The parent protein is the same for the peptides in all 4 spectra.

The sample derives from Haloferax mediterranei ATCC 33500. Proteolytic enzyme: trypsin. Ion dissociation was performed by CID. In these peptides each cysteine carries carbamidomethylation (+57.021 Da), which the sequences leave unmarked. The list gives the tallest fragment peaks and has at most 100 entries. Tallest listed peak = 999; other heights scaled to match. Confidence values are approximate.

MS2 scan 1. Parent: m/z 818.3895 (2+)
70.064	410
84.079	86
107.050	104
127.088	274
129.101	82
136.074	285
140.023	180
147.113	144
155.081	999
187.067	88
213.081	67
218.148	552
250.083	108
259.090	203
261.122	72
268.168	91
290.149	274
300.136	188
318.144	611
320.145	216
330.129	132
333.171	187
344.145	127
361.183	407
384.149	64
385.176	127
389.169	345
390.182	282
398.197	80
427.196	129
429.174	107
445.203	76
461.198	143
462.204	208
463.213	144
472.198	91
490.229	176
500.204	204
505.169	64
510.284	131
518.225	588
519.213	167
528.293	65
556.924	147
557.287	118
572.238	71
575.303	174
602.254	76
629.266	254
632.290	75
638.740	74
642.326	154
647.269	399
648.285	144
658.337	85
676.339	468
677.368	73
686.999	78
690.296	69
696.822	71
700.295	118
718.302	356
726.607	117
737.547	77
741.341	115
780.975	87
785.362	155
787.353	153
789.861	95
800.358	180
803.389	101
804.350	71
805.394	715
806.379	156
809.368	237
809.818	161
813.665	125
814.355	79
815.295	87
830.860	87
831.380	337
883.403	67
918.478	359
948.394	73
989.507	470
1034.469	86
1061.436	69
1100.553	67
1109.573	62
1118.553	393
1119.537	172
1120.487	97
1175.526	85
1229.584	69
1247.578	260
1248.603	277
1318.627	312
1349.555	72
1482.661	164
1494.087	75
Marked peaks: y1 +K = 147.113, y2 +A = 218.148, y3 +D = 333.171, y5 +LE = 575.303, y6 +T = 676.339, y7 +E = 805.394, y8 +I = 918.478, y9 +A = 989.507, y10 +E = 1118.553, y11 +E = 1247.578, y12 +A = 1318.627, y13++ +Y = 741.341, b2 +GP = 155.081, b3 +Y = 318.144, b5 +AE = 518.225, b6 +E = 647.269, b7 +A = 718.302, b8 +I = 831.380, y1-H2O = 129.101, y5-H2O = 557.287, y6-H2O = 658.337, y10-H2O = 1100.553, y11-H2O = 1229.584, b3-H2O = 300.136, b6-H2O = 629.266, b7-H2O = 700.295, a2 = 127.088, a3 = 290.149, a5 = 490.229, a8 = 803.389, internal EE = 259.090, internal PY = 261.122, internal AEE = 330.129, internal PYAE = 461.198, imm(P) = 70.064, imm(Y) = 136.074
Top candidate: GPYAEEAIETLEDAK (firm)

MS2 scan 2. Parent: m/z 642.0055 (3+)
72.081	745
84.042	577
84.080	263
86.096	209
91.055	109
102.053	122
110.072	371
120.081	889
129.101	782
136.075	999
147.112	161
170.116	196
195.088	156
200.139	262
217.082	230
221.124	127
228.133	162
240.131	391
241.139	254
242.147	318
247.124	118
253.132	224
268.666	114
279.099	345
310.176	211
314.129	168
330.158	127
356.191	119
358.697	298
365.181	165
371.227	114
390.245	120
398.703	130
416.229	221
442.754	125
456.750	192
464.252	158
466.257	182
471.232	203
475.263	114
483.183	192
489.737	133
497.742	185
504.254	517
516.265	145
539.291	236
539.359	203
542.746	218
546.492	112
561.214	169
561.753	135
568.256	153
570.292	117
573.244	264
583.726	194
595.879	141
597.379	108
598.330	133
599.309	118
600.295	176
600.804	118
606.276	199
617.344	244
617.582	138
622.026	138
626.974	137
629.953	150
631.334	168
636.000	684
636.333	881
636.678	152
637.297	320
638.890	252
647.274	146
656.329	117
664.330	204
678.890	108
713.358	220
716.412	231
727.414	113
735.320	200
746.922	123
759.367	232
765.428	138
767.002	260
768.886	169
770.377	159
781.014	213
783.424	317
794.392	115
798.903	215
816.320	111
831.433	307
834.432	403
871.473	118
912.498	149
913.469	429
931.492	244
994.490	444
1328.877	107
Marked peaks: y1 +K = 147.112, y2 +Y = 310.176, y4 +GH = 504.254, y5 +L = 617.344, y6 +V = 716.412, y7 +D = 831.433, y7++ = 416.229, y8 +Y = 994.490, y12++ = 713.358, b3 +EKL = 371.227, b7 = 783.424, y1-H2O = 129.101, y13-NH3++ = 768.886, b2-H2O = 240.131, b4-H2O++ = 241.139, b7-H2O = 765.428, b8-H2O = 912.498, b8-NH3 = 913.469, b8-H2O++ = 456.750, b14-H2O++ = 798.903, precursor-H2O+++ = 636.000, precursor-NH3+++ = 636.333, internal GH = 195.088, internal QV-CO = 200.139, internal QV = 228.133, internal LQ = 242.147, internal YD = 279.099, internal QVQ = 356.191, internal LGHY = 471.232, internal GFYD = 483.183, imm(V) = 72.081, imm(K-NH3) = 84.080, imm(L/I) = 86.096, imm(H) = 110.072, imm(F) = 120.081, imm(Y) = 136.075
Top candidate: EKLQVQGFYDVLGHYK (firm)

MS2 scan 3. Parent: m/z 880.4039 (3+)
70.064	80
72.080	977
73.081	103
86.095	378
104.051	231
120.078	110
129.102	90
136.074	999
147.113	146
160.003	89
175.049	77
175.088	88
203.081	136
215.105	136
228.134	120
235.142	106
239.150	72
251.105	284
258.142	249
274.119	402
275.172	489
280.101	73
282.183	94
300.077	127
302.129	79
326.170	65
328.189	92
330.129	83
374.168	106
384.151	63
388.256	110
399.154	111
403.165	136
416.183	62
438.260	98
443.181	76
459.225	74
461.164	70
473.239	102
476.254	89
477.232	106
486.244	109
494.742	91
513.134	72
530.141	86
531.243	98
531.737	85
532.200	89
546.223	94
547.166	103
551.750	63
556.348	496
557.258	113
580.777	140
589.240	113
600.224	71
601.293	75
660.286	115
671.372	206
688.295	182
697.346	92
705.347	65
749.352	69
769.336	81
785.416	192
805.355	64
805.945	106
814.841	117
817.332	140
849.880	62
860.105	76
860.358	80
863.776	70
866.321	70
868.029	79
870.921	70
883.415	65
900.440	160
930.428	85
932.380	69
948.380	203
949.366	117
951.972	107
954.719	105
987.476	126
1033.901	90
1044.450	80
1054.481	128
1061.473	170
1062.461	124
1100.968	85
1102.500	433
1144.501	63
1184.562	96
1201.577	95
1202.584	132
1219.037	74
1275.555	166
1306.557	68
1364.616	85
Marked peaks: y1 +K = 147.113, y2 +Q = 275.172, y3 +L = 388.256, y5 +PA = 556.348, y6 +D = 671.372, y7 +N = 785.416, y8 +D = 900.440, y9 +S = 987.476, y10 +D = 1102.500, y10++ = 551.750, y11 +V = 1201.577, y11++ = 601.293, y12 +Y = 1364.616, y19++ = 1054.481, y22++ +AEE = 1219.037, b2 +MA = 203.081, b3 +A = 274.119, b4 +E = 403.165, b5 +E = 532.200, b6 +G = 589.240, b7 +V = 688.295, b8 +E = 817.332, b9 +M = 948.380, b10 +L = 1061.473, b12 +VD = 1275.555, y1-H2O = 129.102, y2-NH3 = 258.142, y8-NH3 = 883.415, y11-NH3 = 1184.562, a2 = 175.088, internal VD = 215.105, internal PAL = 282.183, internal LVD = 328.189, internal AEE = 330.129, internal MLVD = 459.225, internal VEML = 473.239, internal VDYV = 477.232, imm(P) = 70.064, imm(V) = 72.080, imm(L/I) = 86.095, imm(M) = 104.051, imm(Y) = 136.074, y11 M+1 = 1202.584
Top candidate: MAAEEGVEMLVDYVDSDNDPALQK (firm)

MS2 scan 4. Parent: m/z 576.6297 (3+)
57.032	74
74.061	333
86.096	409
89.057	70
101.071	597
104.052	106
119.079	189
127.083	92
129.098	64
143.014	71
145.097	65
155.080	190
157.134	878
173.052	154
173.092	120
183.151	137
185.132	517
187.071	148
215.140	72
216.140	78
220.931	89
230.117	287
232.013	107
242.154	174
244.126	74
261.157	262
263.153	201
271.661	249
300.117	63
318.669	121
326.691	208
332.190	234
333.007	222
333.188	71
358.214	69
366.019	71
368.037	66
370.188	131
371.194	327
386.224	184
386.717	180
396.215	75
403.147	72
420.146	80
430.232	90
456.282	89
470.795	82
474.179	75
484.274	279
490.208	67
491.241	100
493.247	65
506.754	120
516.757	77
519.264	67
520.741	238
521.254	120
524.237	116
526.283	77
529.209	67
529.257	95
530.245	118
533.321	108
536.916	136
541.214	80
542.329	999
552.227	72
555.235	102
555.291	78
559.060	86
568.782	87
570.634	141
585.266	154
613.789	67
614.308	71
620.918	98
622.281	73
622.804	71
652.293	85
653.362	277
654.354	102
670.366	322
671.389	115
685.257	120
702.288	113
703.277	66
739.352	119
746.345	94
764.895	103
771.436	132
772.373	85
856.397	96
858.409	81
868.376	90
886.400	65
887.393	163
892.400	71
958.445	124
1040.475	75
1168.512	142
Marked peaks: y1++ +K = 74.061, y2 +N = 261.157, y3 +A = 332.190, y5 +PI = 542.329, y7 +TQ = 771.436, y7++ = 386.224, y12++ = 622.804, y15++ +GEI = 772.373, b2 +AL = 185.132, b3 +G = 242.154, b4 +E = 371.194, b5 +I = 484.274, b9 = 886.400, y2-NH3 = 244.126, y5-NH3++ = 263.153, y6-NH3 = 653.362, y12-NH3++ = 614.308, b8-H2O = 739.352, b11-H2O = 1040.475, a2 = 157.134, a5 = 456.282, precursor-H2O+++ = 570.634, internal GSEE = 403.147, imm(L/I) = 86.096, imm(Q) = 101.071
Top candidate: ALGEIGSEEATQPIANK (firm)

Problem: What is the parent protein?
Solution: HEAT repeat domain-containing protein (HFX_1018, I3R3C6).

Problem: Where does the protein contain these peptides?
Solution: GPYAEEAIETLEDAK (86-100), EKLQVQGFYDVLGHYK (197-212), MAAEEGVEMLVDYVDSDNDPALQK (283-306), ALGEIGSEEATQPIANK (311-327).

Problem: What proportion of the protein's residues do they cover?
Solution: Covered: 72 of 420 residues = 17%.